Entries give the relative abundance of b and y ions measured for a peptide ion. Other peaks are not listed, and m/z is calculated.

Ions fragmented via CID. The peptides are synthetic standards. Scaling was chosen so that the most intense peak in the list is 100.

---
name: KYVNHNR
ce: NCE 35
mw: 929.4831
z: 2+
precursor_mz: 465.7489
mass_to_charge: [175.119, 253.142, 289.162, 292.166, 320.170, 321.672, 391.234, 401.701, 426.221, 505.277, 540.264, 639.332, 642.336, 756.379, 802.395]
RelativeIntensity: [24, 1, 11, 4, 4, 7, 4, 29, 9, 3, 2, 1, 100, 5, 10]
ion: ["y1", "b4^2", "y2", "b2", "y5^2", "b5^2", "b3", "y6^2", "y3", "b4", "y4", "y5", "b5", "b6", "y6"]

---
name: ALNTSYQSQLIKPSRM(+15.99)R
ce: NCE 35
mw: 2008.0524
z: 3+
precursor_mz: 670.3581
mass_to_charge: [283.147, 299.171, 322.154, 331.674, 395.721, 400.219, 452.263, 478.255, 487.251, 508.805, 565.287, 572.835, 616.351, 650.314, 662.340, 680.380, 722.893, 761.912, 766.409, 778.373, 790.435, 805.428, 844.460, 855.951, 865.405, 912.973, 917.978, 969.515, 993.464, 1016.603, 1106.548, 1219.632, 1231.694, 1347.727, 1359.753, 1531.812]
RelativeIntensity: [1, 4, 1, 4, 7, 4, 5, 1, 3, 2, 4, 3, 19, 16, 5, 14, 1, 48, 1, 2, 1, 87, 1, 73, 3, 100, 1, 1, 1, 1, 1, 1, 1, 1, 1, 1]
ion: ["y4^2", "b3", "y2", "y5^2", "y6^2", "b4", "y7^2", "y3", "b5", "y8^2", "y4", "y9^2", "y10^2", "b6", "y5", "y11^2", "b13^2", "y12^2", "b14^2", "b7", "y6", "y13^2", "b15^2", "y14^2", "b8", "y15^2", "b16^2", "y16^2", "b9", "y8", "b10", "b11", "y10", "b12", "y11", "b14"]

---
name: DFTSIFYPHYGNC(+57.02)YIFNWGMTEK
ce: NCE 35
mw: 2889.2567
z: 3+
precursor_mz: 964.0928
mass_to_charge: [364.150, 377.203, 433.197, 451.182, 508.244, 554.759, 563.273, 564.266, 565.265, 644.805, 711.335, 721.822, 724.820, 751.344, 781.842, 801.838, 810.353, 865.387, 874.398, 883.369, 891.884, 939.911, 971.451, 1008.940, 1012.456, 1013.446, 1070.467, 1090.472, 1108.510, 1125.540, 1163.507, 1164.006, 1192.017, 1257.538, 1264.064, 1271.573, 1288.603, 1314.588, 1442.638, 1448.634, 1562.677, 1602.668, 1619.698, 1765.732, 1782.761, 1919.820]
RelativeIntensity: [2, 2, 4, 1, 2, 1, 1, 4, 7, 1, 5, 2, 1, 5, 1, 2, 2, 7, 8, 6, 3, 12, 1, 37, 14, 15, 3, 48, 2, 5, 4, 100, 1, 4, 22, 1, 2, 3, 1, 1, 1, 1, 1, 1, 1, 1]
ion: ["b3", "y3", "y7^2", "b4", "y4", "b9^2", "y9^2", "b5", "y5", "y10^2", "b6", "b12^2", "y11^2", "y6", "y12^2", "b13^2", "y13^2", "y7", "b7", "b14^2", "y14^2", "b15^2", "b8", "y16^2", "y8", "b16^2", "b17^2", "y17^2", "b9", "y9", "b18^2", "y18^2", "b19^2", "b20^2", "y20^2", "b10", "y10", "y21^2", "b12", "y11", "y12", "b13", "y13", "b14", "y14", "y15"]

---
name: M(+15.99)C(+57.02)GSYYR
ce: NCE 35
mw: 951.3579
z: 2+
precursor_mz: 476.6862
mass_to_charge: [175.119, 308.073, 323.153, 338.182, 365.095, 403.169, 452.127, 501.246, 588.278, 615.190, 645.299, 778.253, 805.330]
RelativeIntensity: [22, 30, 2, 35, 8, 13, 24, 16, 20, 7, 100, 13, 18]
ion: ["y1", "b2", "y5^2", "y2", "b3", "y6^2", "b4", "y3", "y4", "b5", "y5", "b6", "y6"]

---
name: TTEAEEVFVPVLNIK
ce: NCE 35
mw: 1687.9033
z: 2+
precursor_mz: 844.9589
mass_to_charge: [260.197, 332.145, 374.240, 403.182, 465.295, 487.324, 532.225, 579.350, 586.392, 661.268, 679.390, 683.445, 760.336, 782.513, 794.435, 907.404, 929.582, 1006.473, 1028.650, 1103.526, 1157.693, 1202.594, 1286.735, 1315.678, 1357.773, 1429.721, 1486.815, 1542.805]
RelativeIntensity: [1, 1, 5, 2, 1, 7, 3, 1, 1, 6, 1, 100, 23, 39, 1, 20, 65, 45, 19, 1, 11, 5, 4, 6, 3, 2, 1, 3]
ion: ["y2", "b3", "y3", "b4", "y8^2", "y4", "b5", "y10^2", "y5", "b6", "y12^2", "y6", "b7", "y7", "y14^2", "b8", "y8", "b9", "y9", "b10", "y10", "b11", "y11", "b12", "y12", "b13", "y13", "b14"]

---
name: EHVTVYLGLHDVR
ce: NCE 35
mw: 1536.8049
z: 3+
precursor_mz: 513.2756
mass_to_charge: [175.119, 195.111, 234.116, 263.640, 267.109, 274.187, 320.182, 365.182, 366.177, 389.214, 405.235, 450.235, 467.225, 486.767, 526.273, 536.301, 566.293, 575.306, 586.825, 632.820, 636.359, 639.357, 682.354, 696.379, 729.357, 809.463, 842.441, 899.462, 972.526, 1012.546, 1071.595]
RelativeIntensity: [4, 1, 1, 7, 13, 99, 7, 1, 10, 6, 9, 3, 1, 47, 14, 22, 8, 2, 100, 58, 67, 6, 1, 15, 3, 4, 2, 12, 3, 2, 1]
ion: ["y1", "y3^2", "b4^2", "y4^2", "b2", "y2", "y5^2", "b6^2", "b3", "y3", "y7^2", "b8^2", "b4", "y8^2", "y4", "y9^2", "b5", "b10^2", "y10^2", "b11^2", "y11^2", "y5", "b12^2", "y6", "b6", "y7", "b7", "b8", "y8", "b9", "y9"]

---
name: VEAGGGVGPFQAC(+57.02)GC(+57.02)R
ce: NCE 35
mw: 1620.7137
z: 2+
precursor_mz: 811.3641
mass_to_charge: [229.118, 300.155, 335.150, 357.177, 392.171, 414.198, 471.220, 498.213, 526.724, 552.202, 570.288, 576.258, 604.769, 623.239, 627.310, 633.279, 661.790, 697.309, 724.362, 751.297, 761.830, 871.431, 898.366, 995.419, 999.489, 1052.440, 1070.526, 1151.508, 1208.530, 1230.557, 1265.551, 1287.579, 1322.573, 1393.610, 1447.609, 1522.653]
RelativeIntensity: [1, 2, 1, 1, 6, 1, 6, 1, 4, 22, 18, 1, 3, 15, 5, 5, 16, 44, 1, 9, 4, 4, 1, 27, 7, 100, 7, 8, 6, 5, 4, 1, 3, 2, 3, 1]
ion: ["b2", "b3", "y2", "b4", "y3", "b5", "b6", "y8^2", "y9^2", "y4", "b7", "y10^2", "y11^2", "y5", "b8", "y12^2", "y13^2", "y14^2", "b9", "y6", "y15^2", "b10", "y7", "y8", "b11", "y9", "b12", "y10", "y11", "b13", "y12", "b14", "y13", "y14", "b15", "y15"]

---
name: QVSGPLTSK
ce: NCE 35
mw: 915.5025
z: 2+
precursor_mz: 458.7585
mass_to_charge: [147.113, 224.642, 228.134, 234.145, 273.168, 315.166, 335.193, 345.195, 372.188, 394.729, 448.277, 469.241, 545.329, 582.325, 602.351, 683.372, 689.383, 770.404, 788.451]
RelativeIntensity: [4, 1, 21, 32, 9, 2, 56, 100, 2, 2, 7, 1, 46, 1, 39, 2, 78, 2, 14]
ion: ["y1", "y4^2", "b2", "y2", "y5^2", "b3", "y3", "y7^2", "b4", "y8^2", "y4", "b5", "y5", "b6", "y6", "b7", "y7", "b8", "y8"]

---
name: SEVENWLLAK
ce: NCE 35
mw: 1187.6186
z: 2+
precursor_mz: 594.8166
mass_to_charge: [217.082, 218.150, 315.702, 316.150, 331.234, 372.724, 437.245, 444.318, 445.193, 486.779, 551.301, 559.236, 630.397, 744.440, 745.315, 858.399, 873.483, 971.483, 972.551, 1042.520, 1101.594]
RelativeIntensity: [39, 18, 1, 16, 31, 1, 1, 25, 17, 37, 1, 6, 14, 34, 21, 13, 66, 16, 100, 11, 1]
ion: ["b2", "y2", "y5^2", "b3", "y3", "y6^2", "y7^2", "y4", "b4", "y8^2", "y9^2", "b5", "y5", "y6", "b6", "b7", "y7", "b8", "y8", "b9", "y9"]

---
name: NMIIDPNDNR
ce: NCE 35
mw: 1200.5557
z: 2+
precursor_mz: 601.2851
mass_to_charge: [175.119, 246.091, 289.162, 308.146, 359.175, 365.659, 404.189, 422.201, 472.259, 518.232, 544.264, 587.286, 615.284, 684.339, 730.311, 798.381, 843.396, 913.408, 956.480, 1027.451, 1087.520]
RelativeIntensity: [1, 18, 4, 1, 71, 1, 1, 1, 23, 1, 6, 10, 33, 1, 63, 1, 100, 3, 38, 2, 1]
ion: ["y1", "b2", "y2", "y5^2", "b3", "y6^2", "y3", "y7^2", "b4", "y4", "y9^2", "b5", "y5", "b6", "y6", "b7", "y7", "b8", "y8", "b9", "y9"]

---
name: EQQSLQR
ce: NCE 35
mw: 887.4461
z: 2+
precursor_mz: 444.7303
mass_to_charge: [175.119, 252.150, 258.108, 303.178, 316.180, 380.209, 386.167, 416.262, 473.199, 503.294, 586.283, 631.352, 714.342, 759.411]
RelativeIntensity: [47, 1, 11, 99, 25, 6, 10, 58, 1, 100, 3, 34, 7, 1]
ion: ["y1", "y4^2", "b2", "y2", "y5^2", "y6^2", "b3", "y3", "b4", "y4", "b5", "y5", "b6", "y6"]

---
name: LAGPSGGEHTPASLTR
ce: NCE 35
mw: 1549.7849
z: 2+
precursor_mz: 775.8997
mass_to_charge: [242.150, 276.167, 339.203, 389.251, 426.235, 454.217, 476.283, 483.256, 506.265, 534.775, 538.262, 540.278, 547.320, 563.286, 581.778, 606.802, 644.373, 655.328, 669.320, 683.839, 688.844, 719.358, 745.420, 806.379, 882.479, 907.427, 1004.480, 1011.522, 1068.543, 1075.517, 1125.565, 1162.549, 1212.597, 1275.633, 1309.650, 1366.671, 1376.680]
RelativeIntensity: [1, 3, 1, 3, 1, 1, 5, 1, 1, 1, 1, 2, 1, 3, 1, 1, 66, 31, 8, 100, 3, 16, 27, 13, 26, 35, 1, 8, 10, 4, 10, 2, 3, 4, 1, 1, 3]
ion: ["b3", "y2", "b4", "y3", "b5", "b10^2", "y4", "b6", "y9^2", "y10^2", "b12^2", "b7", "y5", "y11^2", "b13^2", "y12^2", "y6", "y13^2", "b8", "y14^2", "b15^2", "y15^2", "y7", "b9", "y8", "b10", "b11", "y9", "y10", "b12", "y11", "b13", "y12", "b14", "y13", "y14", "b15"]

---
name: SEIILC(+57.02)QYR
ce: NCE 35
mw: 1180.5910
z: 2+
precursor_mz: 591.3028
mass_to_charge: [175.119, 217.082, 330.166, 338.182, 370.181, 426.723, 443.250, 466.241, 483.266, 556.334, 626.271, 716.365, 739.356, 844.423, 852.440, 965.524, 1007.487]
RelativeIntensity: [16, 24, 45, 17, 1, 5, 44, 17, 50, 55, 85, 8, 100, 15, 67, 27, 17]
ion: ["y1", "b2", "b3", "y2", "y5^2", "y6^2", "b4", "y3", "y7^2", "b5", "y4", "b6", "y5", "b7", "y6", "y7", "b8"]

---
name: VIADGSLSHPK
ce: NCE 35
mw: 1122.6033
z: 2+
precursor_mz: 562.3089
mass_to_charge: [213.160, 244.166, 284.197, 291.174, 363.201, 381.224, 399.224, 456.233, 456.245, 468.257, 489.256, 512.775, 543.277, 581.341, 656.361, 668.373, 725.394, 743.393, 840.421, 880.452, 911.458, 977.505, 1024.542]
RelativeIntensity: [24, 18, 6, 1, 5, 6, 9, 59, 59, 15, 2, 21, 7, 9, 3, 12, 31, 2, 25, 19, 100, 2, 1]
ion: ["b2", "y2", "b3", "y5^2", "y7^2", "y3", "b4", "y9^2", "b5", "y4", "b10^2", "y10^2", "b6", "y5", "b7", "y6", "y7", "b8", "y8", "b9", "y9", "b10", "y10"]